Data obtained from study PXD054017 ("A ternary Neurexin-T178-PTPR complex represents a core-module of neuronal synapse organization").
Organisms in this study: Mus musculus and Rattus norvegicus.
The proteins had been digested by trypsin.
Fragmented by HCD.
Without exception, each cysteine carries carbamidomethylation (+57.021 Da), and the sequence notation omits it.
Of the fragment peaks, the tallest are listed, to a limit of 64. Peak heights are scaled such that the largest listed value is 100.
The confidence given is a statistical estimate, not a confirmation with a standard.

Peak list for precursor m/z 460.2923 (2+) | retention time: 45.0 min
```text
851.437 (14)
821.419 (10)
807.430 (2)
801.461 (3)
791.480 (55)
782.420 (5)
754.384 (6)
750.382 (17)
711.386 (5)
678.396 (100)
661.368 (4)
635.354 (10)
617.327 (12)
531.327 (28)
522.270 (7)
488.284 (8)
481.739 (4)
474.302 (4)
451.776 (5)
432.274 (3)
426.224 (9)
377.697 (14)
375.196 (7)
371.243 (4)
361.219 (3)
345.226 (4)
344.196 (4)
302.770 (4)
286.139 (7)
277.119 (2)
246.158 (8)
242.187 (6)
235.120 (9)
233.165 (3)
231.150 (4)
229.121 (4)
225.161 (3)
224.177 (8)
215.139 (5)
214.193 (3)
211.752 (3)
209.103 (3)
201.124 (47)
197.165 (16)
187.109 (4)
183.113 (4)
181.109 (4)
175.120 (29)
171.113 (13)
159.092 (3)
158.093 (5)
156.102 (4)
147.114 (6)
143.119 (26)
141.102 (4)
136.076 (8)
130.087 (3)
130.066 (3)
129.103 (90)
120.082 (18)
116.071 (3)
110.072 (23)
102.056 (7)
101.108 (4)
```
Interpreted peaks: 678.396 -> y6+ | 791.480 -> y7+ | 175.120 -> y1+ | 531.327 -> y5+ | 120.082 -> immonium F | 224.177 -> b2-H2O+ | 242.187 -> b2+ | 158.093 -> y1-NH3+ | 451.776 -> prec-NH3++ | 344.196 -> y3-NH3+ | 661.368 -> y6-NH3+ | 474.302 -> y4+ | 101.108 -> a1+ | 371.243 -> b3-H2O+ | 225.161 -> b2-NH3+ | 361.219 -> y3+ | 214.193 -> a2+
Peptide: KLFGLSVR
Reliability: confident
Mods: none | Calculated monoisotopic mass: 918.5651 Da | Backbone bonds with an ion: 6 of 7 | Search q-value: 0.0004